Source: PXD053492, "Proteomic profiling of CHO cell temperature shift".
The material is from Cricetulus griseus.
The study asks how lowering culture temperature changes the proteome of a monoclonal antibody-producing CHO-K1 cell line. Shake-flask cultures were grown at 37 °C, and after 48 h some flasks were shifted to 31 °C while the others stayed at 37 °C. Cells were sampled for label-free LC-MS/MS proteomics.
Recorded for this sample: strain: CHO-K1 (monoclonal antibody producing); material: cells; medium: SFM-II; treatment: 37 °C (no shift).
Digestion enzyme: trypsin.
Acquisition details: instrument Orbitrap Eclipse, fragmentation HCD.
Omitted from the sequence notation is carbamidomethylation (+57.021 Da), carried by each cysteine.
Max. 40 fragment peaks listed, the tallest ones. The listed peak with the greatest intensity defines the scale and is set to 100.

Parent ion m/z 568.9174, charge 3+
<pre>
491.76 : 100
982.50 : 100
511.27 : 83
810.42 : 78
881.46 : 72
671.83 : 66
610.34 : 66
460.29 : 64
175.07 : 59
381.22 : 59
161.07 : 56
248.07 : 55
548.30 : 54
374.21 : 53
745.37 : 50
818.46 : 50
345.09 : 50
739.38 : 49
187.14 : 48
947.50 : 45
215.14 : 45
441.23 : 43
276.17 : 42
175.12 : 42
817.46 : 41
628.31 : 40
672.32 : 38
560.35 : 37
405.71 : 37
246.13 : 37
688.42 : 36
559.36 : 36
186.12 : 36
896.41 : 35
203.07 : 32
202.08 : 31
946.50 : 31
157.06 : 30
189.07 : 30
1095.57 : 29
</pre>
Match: DSCSCLTAAEVHAAGR
Confidence: 99%
Calculated mass: 1703.7356 Da | Matched intensity: 59% | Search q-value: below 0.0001 | Neutral mass: 1703.730 Da | Residues the ladder does not order: D1-S2, A13-G15
Fragment matches:
<pre>
491.76 : 100 <y10^2>
982.50 : 100 <y10>
511.27 : 83 <y5>
810.42 : 78 <y8>
881.46 : 72 <y9>
671.83 : 66 <y13^2>
610.34 : 66 <y6>
460.29 : 64 <unknown>
175.07 : 59 <a2>
381.22 : 59 <unknown>
161.07 : 56 <unknown>
248.07 : 55 <int. SC>
548.30 : 54 <y11^2>
374.21 : 53 <y4>
745.37 : 50 <unknown>
818.46 : 50 <unknown>
345.09 : 50 <b3-H2O>
739.38 : 49 <y7>
187.14 : 48 <int. LT-CO>
947.50 : 45 <unknown>
215.14 : 45 <int. LT>
441.23 : 43 <y9^2>
276.17 : 42 <unknown>
175.12 : 42 <y1>
817.46 : 41 <unknown>
628.31 : 40 <y12^2>
672.32 : 38 <unknown>
560.35 : 37 <unknown>
405.71 : 37 <y8^2>
246.13 : 37 <unknown>
688.42 : 36 <unknown>
559.36 : 36 <unknown>
186.12 : 36 <unknown>
896.41 : 35 <unknown>
203.07 : 32 <b2>
202.08 : 31 <unknown>
946.50 : 31 <unknown>
157.06 : 30 <unknown>
189.07 : 30 <unknown>
1095.57 : 29 <unknown>
</pre>